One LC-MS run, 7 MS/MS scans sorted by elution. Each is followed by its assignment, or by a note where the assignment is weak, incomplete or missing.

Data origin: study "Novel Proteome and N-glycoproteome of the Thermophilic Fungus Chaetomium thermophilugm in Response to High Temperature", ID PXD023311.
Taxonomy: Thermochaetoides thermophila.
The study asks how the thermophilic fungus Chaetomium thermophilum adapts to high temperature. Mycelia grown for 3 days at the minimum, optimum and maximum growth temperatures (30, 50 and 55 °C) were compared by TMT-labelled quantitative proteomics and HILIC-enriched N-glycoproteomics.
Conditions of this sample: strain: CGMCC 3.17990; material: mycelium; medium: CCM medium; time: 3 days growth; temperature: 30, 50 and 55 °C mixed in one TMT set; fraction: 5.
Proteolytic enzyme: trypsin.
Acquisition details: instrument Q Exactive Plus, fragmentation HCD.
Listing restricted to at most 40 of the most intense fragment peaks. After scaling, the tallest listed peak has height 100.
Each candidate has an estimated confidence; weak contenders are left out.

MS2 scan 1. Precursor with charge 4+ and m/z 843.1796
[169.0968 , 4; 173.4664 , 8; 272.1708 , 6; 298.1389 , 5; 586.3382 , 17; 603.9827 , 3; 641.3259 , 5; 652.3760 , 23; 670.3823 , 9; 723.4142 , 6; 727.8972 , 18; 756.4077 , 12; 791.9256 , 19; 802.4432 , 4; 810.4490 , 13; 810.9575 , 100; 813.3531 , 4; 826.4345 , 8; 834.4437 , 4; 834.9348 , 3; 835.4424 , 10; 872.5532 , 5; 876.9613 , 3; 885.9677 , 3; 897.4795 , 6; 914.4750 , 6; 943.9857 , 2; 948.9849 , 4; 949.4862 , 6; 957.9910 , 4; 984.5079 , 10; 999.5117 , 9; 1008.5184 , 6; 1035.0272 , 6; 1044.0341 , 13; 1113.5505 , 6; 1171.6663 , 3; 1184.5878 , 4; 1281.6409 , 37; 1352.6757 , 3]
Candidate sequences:
1) (tmt)-EEK(tmt)PASAPAN(deam)GASTGSTAPAESSSAPSPVPR at M+2 (probable, 90%)
Chemical formula: C136[13C]8H233N37[15N]2O53; Neutral mass: 3368.689 Da (M+2 peak); Residues the ladder does not order: E1-A7, P8-A9, P26-V29, P30-R31
Peaks accounted for:
[169.0968 , 4 <PA internal>; 173.4664 , 8 <n/a>; 272.1708 , 6 <y(2)>; 298.1389 , 5 <PAE internal>; 586.3382 , 17 <b(7)^2>; 603.9827 , 3 <n/a>; 641.3259 , 5 <y(13)^2>; 652.3760 , 23 <y(6)>; 670.3823 , 9 <b(9)^2>; 723.4142 , 6 <y(7)>; 727.8972 , 18 <b(10)^2>; 756.4077 , 12 <b(11)^2>; 791.9256 , 19 <b(12)^2>; 802.4432 , 4 <n/a>; 810.4490 , 13 <y(8)>; 810.9575 , 100 <n/a>; 813.3531 , 4 <n/a>; 826.4345 , 8 <b(13)-H2O^2>; 834.4437 , 4 <n/a>; 834.9348 , 3 <n/a>; 835.4424 , 10 <b(13)^2>; 872.5532 , 5 <n/a>; 876.9613 , 3 <b(14)-H2O^2>; 885.9677 , 3 <b(14)^2>; 897.4795 , 6 <y(9)>; 914.4750 , 6 <b(15)^2>; 943.9857 , 2 <n/a>; 948.9849 , 4 <b(16)-H2O^2>; 949.4862 , 6 <b(16)-NH3^2>; 957.9910 , 4 <b(16)^2>; 984.5079 , 10 <y(10)>; 999.5117 , 9 <b(17)-H2O^2>; 1008.5184 , 6 <b(17)^2>; 1035.0272 , 6 <b(18)-H2O^2>; 1044.0341 , 13 <b(18)^2>; 1113.5505 , 6 <y(11)>; 1171.6663 , 3 <b(7)>; 1184.5878 , 4 <y(12)>; 1281.6409 , 37 <y(13)>; 1352.6757 , 3 <y(14)>]

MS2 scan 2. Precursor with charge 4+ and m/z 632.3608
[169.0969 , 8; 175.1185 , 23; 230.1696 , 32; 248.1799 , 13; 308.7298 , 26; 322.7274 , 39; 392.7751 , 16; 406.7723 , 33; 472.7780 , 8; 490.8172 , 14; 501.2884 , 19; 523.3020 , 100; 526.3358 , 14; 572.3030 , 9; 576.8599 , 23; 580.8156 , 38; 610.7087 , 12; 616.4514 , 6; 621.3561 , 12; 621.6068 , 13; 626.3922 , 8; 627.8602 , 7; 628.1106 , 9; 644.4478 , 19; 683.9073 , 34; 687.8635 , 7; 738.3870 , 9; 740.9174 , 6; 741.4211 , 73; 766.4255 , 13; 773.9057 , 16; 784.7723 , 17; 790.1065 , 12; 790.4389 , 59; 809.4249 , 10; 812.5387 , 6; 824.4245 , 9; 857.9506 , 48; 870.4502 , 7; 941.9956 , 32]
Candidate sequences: none found
Neutral mass: 2525.414 Da

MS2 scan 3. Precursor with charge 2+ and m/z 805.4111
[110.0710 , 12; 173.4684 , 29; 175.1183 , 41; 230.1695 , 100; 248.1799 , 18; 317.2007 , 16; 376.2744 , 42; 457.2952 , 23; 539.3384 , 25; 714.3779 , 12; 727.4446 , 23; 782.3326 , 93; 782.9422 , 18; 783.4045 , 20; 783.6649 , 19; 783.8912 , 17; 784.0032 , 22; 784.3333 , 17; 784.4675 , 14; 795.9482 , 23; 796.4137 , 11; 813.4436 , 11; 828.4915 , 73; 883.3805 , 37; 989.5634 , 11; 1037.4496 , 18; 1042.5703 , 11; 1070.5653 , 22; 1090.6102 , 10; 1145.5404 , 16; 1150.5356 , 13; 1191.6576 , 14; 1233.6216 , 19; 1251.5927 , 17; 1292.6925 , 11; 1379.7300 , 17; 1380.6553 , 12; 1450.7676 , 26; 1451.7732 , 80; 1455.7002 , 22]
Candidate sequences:
1) (tmt)-GC(cam)YD(cam)TPGLTIAR (likely, 70%)
Neutral mass: 1608.808 Da
Peaks accounted for:
[110.0710 , 12 <n/a>; 173.4684 , 29 <n/a>; 175.1183 , 41 <y(1)>; 230.1695 , 100 <intact tag>; 248.1799 , 18 <n/a>; 317.2007 , 16 <n/a>; 376.2744 , 42 <n/a>; 457.2952 , 23 <n/a>; 539.3384 , 25 <n/a>; 714.3779 , 12 <n/a>; 727.4446 , 23 <y(7)>; 782.3326 , 93 <b(4)>; 782.9422 , 18 <n/a>; 783.4045 , 20 <n/a>; 783.6649 , 19 <n/a>; 783.8912 , 17 <n/a>; 784.0032 , 22 <n/a>; 784.3333 , 17 <n/a>; 784.4675 , 14 <n/a>; 795.9482 , 23 <n/a>; 796.4137 , 11 <precursor-H2O^2>; 813.4436 , 11 <n/a>; 828.4915 , 73 <y(8)>; 883.3805 , 37 <b(5)>; 989.5634 , 11 <n/a>; 1037.4496 , 18 <b(7)>; 1042.5703 , 11 <n/a>; 1070.5653 , 22 <n/a>; 1090.6102 , 10 <n/a>; 1145.5404 , 16 <n/a>; 1150.5356 , 13 <b(8)>; 1191.6576 , 14 <n/a>; 1233.6216 , 19 <n/a>; 1251.5927 , 17 <b(9)>; 1292.6925 , 11 <n/a>; 1379.7300 , 17 <n/a>; 1380.6553 , 12 <n/a>; 1450.7676 , 26 <n/a>; 1451.7732 , 80 <n/a>; 1455.7002 , 22 <n/a>]

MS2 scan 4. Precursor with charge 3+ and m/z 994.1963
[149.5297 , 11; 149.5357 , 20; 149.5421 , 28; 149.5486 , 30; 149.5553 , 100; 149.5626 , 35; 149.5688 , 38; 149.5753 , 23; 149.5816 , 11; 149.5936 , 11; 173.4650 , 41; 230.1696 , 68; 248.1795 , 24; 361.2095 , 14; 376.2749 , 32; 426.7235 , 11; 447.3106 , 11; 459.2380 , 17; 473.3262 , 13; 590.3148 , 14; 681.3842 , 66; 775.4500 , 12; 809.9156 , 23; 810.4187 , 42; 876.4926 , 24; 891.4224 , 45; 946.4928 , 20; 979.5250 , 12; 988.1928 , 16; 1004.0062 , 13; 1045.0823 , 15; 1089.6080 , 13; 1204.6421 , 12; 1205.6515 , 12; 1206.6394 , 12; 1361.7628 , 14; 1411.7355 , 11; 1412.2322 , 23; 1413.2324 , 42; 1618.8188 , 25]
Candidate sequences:
1) (tmt)-MTQWDIK(tmt)PPGYDNVTAEQAK(tmt) at M+1 (confident, 99%)
Chemical formula: C125[13C]12H214N29[15N]3O39S; Neutral mass: 2979.567 Da (M+1 peak); Residues the ladder does not order: T2-Q3, W4-D5, I6-K7, P8-Y11, N13-V14, A16-Q18
Peaks accounted for:
[149.5297 , 11 <n/a>; 149.5357 , 20 <n/a>; 149.5421 , 28 <n/a>; 149.5486 , 30 <n/a>; 149.5553 , 100 <n/a>; 149.5626 , 35 <n/a>; 149.5688 , 38 <n/a>; 149.5753 , 23 <n/a>; 149.5816 , 11 <n/a>; 149.5936 , 11 <n/a>; 173.4650 , 41 <n/a>; 230.1696 , 68 <intact tag>; 248.1795 , 24 <n/a>; 361.2095 , 14 <b(1)>; 376.2749 , 32 <y(1)>; 426.7235 , 11 <n/a>; 447.3106 , 11 <y(2)>; 459.2380 , 17 <n/a>; 473.3262 , 13 <n/a>; 590.3148 , 14 <b(3)>; 681.3842 , 66 <b(7)^2>; 775.4500 , 12 <y(5)>; 809.9156 , 23 <y(13)^2>; 810.4187 , 42 <y(13)^2+i>; 876.4926 , 24 <y(6)>; 891.4224 , 45 <b(5)>; 946.4928 , 20 <n/a>; 979.5250 , 12 <n/a>; 988.1928 , 16 <precursor-NH3^3>; 1004.0062 , 13 <n/a>; 1045.0823 , 15 <y(15)^2>; 1089.6080 , 13 <y(8)>; 1204.6421 , 12 <y(9)>; 1205.6515 , 12 <y(9)+i>; 1206.6394 , 12 <n/a>; 1361.7628 , 14 <b(7)>; 1411.7355 , 11 <n/a>; 1412.2322 , 23 <n/a>; 1413.2324 , 42 <n/a>; 1618.8188 , 25 <y(13)>]

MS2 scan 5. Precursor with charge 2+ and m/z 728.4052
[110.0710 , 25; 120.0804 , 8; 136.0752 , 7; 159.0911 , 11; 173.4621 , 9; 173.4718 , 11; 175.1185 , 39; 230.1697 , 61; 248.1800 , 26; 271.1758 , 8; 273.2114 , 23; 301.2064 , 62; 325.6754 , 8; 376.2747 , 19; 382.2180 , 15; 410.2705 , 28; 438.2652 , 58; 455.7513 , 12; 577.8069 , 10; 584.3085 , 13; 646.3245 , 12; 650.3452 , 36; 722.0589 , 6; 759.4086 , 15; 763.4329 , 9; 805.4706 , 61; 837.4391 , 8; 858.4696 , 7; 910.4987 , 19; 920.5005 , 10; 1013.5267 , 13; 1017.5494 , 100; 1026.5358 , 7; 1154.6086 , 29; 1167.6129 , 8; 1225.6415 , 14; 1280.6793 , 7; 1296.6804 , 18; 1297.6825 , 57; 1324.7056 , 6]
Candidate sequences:
1) (tmt)-AHPDLFWALR at M+1 (confident, 99%)
Chemical formula: C67[13C]4H104N17[15N]O15; Neutral mass: 1454.796 Da (M+1 peak); Residues the ladder does not order: W7-A8
Peaks accounted for:
[110.0710 , 25 <Imm-H>; 120.0804 , 8 <Imm-F>; 136.0752 , 7 <n/a>; 159.0911 , 11 <Imm-W>; 173.4621 , 9 <n/a>; 173.4718 , 11 <n/a>; 175.1185 , 39 <y(1)>; 230.1697 , 61 <intact tag>; 248.1800 , 26 <n/a>; 271.1758 , 8 <y(2)-NH3>; 273.2114 , 23 <a(1)>; 301.2064 , 62 <b(1)>; 325.6754 , 8 <n/a>; 376.2747 , 19 <n/a>; 382.2180 , 15 <b(5)^2>; 410.2705 , 28 <a(2)>; 438.2652 , 58 <b(2)>; 455.7513 , 12 <b(6)^2>; 577.8069 , 10 <y(9)^2>; 584.3085 , 13 <b(8)^2>; 646.3245 , 12 <n/a>; 650.3452 , 36 <b(4)>; 722.0589 , 6 <n/a>; 759.4086 , 15 <n/a>; 763.4329 , 9 <b(5)>; 805.4706 , 61 <y(6)>; 837.4391 , 8 <n/a>; 858.4696 , 7 <n/a>; 910.4987 , 19 <b(6)>; 920.5005 , 10 <y(7)>; 1013.5267 , 13 <n/a>; 1017.5494 , 100 <y(8)>; 1026.5358 , 7 <n/a>; 1154.6086 , 29 <y(9)>; 1167.6129 , 8 <b(8)>; 1225.6415 , 14 <n/a>; 1280.6793 , 7 <n/a>; 1296.6804 , 18 <n/a>; 1297.6825 , 57 <n/a>; 1324.7056 , 6 <n/a>]

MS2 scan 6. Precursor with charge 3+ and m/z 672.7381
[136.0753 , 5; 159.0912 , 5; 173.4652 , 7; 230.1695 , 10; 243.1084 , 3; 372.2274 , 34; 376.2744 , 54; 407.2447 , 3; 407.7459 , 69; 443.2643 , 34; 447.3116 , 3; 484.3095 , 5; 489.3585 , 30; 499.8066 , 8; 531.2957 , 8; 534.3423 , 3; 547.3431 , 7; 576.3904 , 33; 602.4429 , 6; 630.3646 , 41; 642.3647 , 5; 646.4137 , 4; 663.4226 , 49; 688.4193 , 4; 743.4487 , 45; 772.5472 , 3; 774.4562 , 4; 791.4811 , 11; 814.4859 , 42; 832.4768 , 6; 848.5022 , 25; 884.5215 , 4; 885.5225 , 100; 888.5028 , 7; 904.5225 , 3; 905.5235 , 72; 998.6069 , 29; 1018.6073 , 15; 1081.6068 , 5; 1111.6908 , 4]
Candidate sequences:
1) (tmt)-ETAVLAALLGGQSSIK(tmt) (confident, 99%)
Chemical formula: C84[13C]8H160N20[15N]2O27; Precursor mass error: -5.3 ppm; Neutral mass: 2015.192 Da; Residues the ladder does not order: E1-A3
Peaks accounted for:
[136.0753 , 5 <n/a>; 159.0912 , 5 <n/a>; 173.4652 , 7 <n/a>; 230.1695 , 10 <intact tag>; 243.1084 , 3 <GGQ internal>; 372.2274 , 34 <n/a>; 376.2744 , 54 <y(1)>; 407.2447 , 3 <n/a>; 407.7459 , 69 <n/a>; 443.2643 , 34 <n/a>; 447.3116 , 3 <n/a>; 484.3095 , 5 <n/a>; 489.3585 , 30 <y(2)>; 499.8066 , 8 <n/a>; 531.2957 , 8 <b(3)>; 534.3423 , 3 <n/a>; 547.3431 , 7 <n/a>; 576.3904 , 33 <y(3)>; 602.4429 , 6 <n/a>; 630.3646 , 41 <b(4)>; 642.3647 , 5 <n/a>; 646.4137 , 4 <n/a>; 663.4226 , 49 <y(4)>; 688.4193 , 4 <n/a>; 743.4487 , 45 <b(5)>; 772.5472 , 3 <n/a>; 774.4562 , 4 <y(5)-NH3>; 791.4811 , 11 <y(5)>; 814.4859 , 42 <b(6)>; 832.4768 , 6 <n/a>; 848.5022 , 25 <y(6)>; 884.5215 , 4 <n/a>; 885.5225 , 100 <b(7)>; 888.5028 , 7 <y(7)-NH3>; 904.5225 , 3 <n/a>; 905.5235 , 72 <y(7)>; 998.6069 , 29 <b(8)>; 1018.6073 , 15 <y(8)>; 1081.6068 , 5 <n/a>; 1111.6908 , 4 <b(9)>]

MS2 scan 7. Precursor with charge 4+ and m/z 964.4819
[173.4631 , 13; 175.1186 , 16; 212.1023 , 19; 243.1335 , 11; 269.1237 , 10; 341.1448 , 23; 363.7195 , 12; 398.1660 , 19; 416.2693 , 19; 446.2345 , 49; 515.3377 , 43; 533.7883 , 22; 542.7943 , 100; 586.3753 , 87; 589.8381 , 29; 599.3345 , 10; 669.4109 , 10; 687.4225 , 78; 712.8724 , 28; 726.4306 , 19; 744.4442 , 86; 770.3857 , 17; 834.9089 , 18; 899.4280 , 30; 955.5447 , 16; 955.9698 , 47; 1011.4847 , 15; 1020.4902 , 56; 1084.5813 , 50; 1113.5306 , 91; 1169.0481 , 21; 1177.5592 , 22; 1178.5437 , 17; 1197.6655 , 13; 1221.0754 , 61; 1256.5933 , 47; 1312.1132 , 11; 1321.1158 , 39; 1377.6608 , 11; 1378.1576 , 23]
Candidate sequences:
1) (tmt)-SVVATGPNELEASQW(ox)ELEEDMDK(tmt)FLDAAER at M+1 (probable, 90%)
Chemical formula: C161[13C]8H263N39[15N]2O59S; Neutral mass: 3853.898 Da (M+1 peak); Residues the ladder does not order: S1-V2, P7-N8, E11-W15, M21-D22, K23-D26, A27-E29
Peaks accounted for:
[173.4631 , 13 <n/a>; 175.1186 , 16 <y(1)>; 212.1023 , 19 <PN internal>; 243.1335 , 11 <EL internal>; 269.1237 , 10 <GPN internal>; 341.1448 , 23 <PNE internal>; 363.7195 , 12 <n/a>; 398.1660 , 19 <GPNE internal>; 416.2693 , 19 <b(2)>; 446.2345 , 49 <y(4)>; 515.3377 , 43 <b(3)>; 533.7883 , 22 <n/a>; 542.7943 , 100 <n/a>; 586.3753 , 87 <b(4)>; 589.8381 , 29 <y(8)^2>; 599.3345 , 10 <n/a>; 669.4109 , 10 <b(5)-H2O>; 687.4225 , 78 <b(5)>; 712.8724 , 28 <y(10)^2>; 726.4306 , 19 <b(6)-H2O>; 744.4442 , 86 <b(6)>; 770.3857 , 17 <y(11)^2>; 834.9089 , 18 <y(12)^2>; 899.4280 , 30 <y(13)^2>; 955.5447 , 16 <b(8)>; 955.9698 , 47 <y(14)^2>; 1011.4847 , 15 <y(15)-H2O^2>; 1020.4902 , 56 <y(15)^2>; 1084.5813 , 50 <b(9)>; 1113.5306 , 91 <n/a>; 1169.0481 , 21 <n/a>; 1177.5592 , 22 <n/a>; 1178.5437 , 17 <n/a>; 1197.6655 , 13 <b(10)>; 1221.0754 , 61 <n/a>; 1256.5933 , 47 <n/a>; 1312.1132 , 11 <n/a>; 1321.1158 , 39 <n/a>; 1377.6608 , 11 <n/a>; 1378.1576 , 23 <n/a>]